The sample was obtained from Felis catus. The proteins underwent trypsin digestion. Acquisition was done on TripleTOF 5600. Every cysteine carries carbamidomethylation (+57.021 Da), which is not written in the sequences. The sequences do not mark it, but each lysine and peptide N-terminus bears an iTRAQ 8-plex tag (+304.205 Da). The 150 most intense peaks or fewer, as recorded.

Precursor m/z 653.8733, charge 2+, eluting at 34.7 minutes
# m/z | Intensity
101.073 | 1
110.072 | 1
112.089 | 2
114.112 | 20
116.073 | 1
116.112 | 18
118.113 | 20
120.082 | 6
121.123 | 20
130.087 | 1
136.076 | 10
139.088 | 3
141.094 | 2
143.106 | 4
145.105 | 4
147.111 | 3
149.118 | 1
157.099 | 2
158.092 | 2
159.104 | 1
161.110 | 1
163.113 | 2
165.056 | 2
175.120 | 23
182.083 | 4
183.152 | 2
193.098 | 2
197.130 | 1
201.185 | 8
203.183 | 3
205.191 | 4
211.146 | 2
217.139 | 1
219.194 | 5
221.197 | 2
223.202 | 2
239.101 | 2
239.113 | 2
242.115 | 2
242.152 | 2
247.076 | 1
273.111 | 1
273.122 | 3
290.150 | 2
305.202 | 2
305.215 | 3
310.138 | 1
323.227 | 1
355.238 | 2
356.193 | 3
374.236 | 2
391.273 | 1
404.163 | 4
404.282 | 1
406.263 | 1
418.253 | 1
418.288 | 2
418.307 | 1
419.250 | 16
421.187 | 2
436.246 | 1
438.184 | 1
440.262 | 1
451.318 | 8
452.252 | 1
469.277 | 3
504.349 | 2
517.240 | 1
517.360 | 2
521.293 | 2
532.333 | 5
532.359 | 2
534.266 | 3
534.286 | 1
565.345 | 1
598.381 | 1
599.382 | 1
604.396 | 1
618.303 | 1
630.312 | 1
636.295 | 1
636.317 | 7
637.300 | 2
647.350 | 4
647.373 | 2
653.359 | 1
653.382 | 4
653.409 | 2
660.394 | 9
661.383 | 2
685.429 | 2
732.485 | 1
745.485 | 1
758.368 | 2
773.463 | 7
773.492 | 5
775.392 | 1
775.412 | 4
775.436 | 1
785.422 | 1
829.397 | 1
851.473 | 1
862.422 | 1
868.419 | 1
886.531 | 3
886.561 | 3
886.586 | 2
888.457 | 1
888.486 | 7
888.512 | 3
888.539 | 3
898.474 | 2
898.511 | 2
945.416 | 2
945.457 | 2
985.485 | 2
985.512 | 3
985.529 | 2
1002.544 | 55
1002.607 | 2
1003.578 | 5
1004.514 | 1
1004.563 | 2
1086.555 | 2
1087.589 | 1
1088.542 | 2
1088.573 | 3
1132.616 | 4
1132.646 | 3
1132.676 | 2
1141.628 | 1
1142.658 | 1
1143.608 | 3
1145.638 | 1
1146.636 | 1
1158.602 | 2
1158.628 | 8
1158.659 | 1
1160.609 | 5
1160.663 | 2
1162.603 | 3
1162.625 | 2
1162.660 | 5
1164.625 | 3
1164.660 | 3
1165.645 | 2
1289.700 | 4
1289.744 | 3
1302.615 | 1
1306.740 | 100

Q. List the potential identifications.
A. NLQLLMDR (99%)

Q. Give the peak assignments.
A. 175.12 is y1 +R | 290.15 is y2 +D | 421.19 is y3 +M | 534.27 is y4 +L | 647.35 is y5 +L | 775.41 is y6 +Q | 888.49 is y7 +L | 419.25 is b1 +N | 532.33 is b2 +L | 660.39 is b3 +Q | 773.49 is b4 +L | 886.56 is b5 +L | 1132.65 is b7 +MD | 158.09 is y1-NH3 | 273.12 is y2-NH3 | 404.16 is y3-NH3 | 517.24 is y4-NH3 | 630.31 is y5-NH3 | 758.37 is y6-NH3 | 504.35 is a2 | 745.49 is a4 | 1306.74 is p | 114.11 is reporter ion | 116.11 is reporter ion | 118.11 is reporter ion